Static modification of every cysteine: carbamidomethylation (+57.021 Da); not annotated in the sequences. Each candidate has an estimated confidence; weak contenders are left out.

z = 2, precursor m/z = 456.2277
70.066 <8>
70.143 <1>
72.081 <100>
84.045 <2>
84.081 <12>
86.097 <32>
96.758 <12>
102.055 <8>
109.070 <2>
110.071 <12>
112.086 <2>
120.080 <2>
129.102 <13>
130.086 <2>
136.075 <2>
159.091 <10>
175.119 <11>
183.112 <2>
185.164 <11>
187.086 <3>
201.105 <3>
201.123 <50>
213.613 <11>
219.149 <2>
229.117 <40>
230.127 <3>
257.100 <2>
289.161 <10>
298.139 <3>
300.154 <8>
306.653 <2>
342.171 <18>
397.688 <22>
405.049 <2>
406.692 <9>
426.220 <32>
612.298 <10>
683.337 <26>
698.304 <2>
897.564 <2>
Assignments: y1 = 175.119; y2 = 289.161; y3 = 426.220; y4 = 612.298; y4++ = 306.653; y5 = 683.337; y5++ = 342.171; y6++ = 406.692; b2 = 229.117; b3 = 300.154; y4-NH3++ = 298.139; y6-H2O++ = 397.688; a2 = 201.123; immonium V = 72.081; immonium E-H2O = 84.045; immonium E = 102.055; immonium H = 110.071; immonium R-NH3 = 112.086; immonium W = 159.091
Sequences that fit: {"VEAWHNR": "99%"}
Molecular formula: C40H58N14O11
Calculated monoisotopic mass: 910.4409 Da
Precursor mass error: -0.1 ppm
Share of listed intensity explained: 75%
Bonds covered: 6 of 6
Source protein: glutathione transferase (TRIADDRAFT_38086, B3S535)
Precursor neutral mass: 910.441 Da
Order not shown by the fragments: none

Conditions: Species sampled: Trichoplax sp. H2. Enzymatic digestion was performed using trypsin. Instrument used: Q Exactive. Fragmentation used: HCD.